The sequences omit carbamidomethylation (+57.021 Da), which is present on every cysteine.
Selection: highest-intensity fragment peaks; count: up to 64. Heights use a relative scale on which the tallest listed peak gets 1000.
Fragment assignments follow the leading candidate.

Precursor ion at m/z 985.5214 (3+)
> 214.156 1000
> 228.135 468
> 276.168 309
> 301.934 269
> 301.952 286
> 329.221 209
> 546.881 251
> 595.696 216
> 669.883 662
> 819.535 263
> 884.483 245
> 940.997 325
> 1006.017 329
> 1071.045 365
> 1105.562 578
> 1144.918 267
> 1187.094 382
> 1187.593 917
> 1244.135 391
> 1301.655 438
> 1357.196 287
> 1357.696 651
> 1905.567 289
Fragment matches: y11++ (669.883), y16++ (940.997), y19++ +AEE (1105.562), y20++ +Y (1187.094), y23++ +LNL (1357.196), a2 (214.156), y20++ iso1 (1187.593), y23++ iso1 (1357.696)
Potential peptides:
1. QILNLYAEENAIEDTIFYLGEALRR	60%
Observed mass: 2953.542 Da

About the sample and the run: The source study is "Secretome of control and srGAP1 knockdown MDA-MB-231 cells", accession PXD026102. Organism: Homo sapiens. The sample: strain: MDA-MB-231; material: conditioned medium (secretome); health: breast cancer; time: 48 h conditioning. Proteins were cut into peptides with trypsin. MS instrument: Q Exactive HF.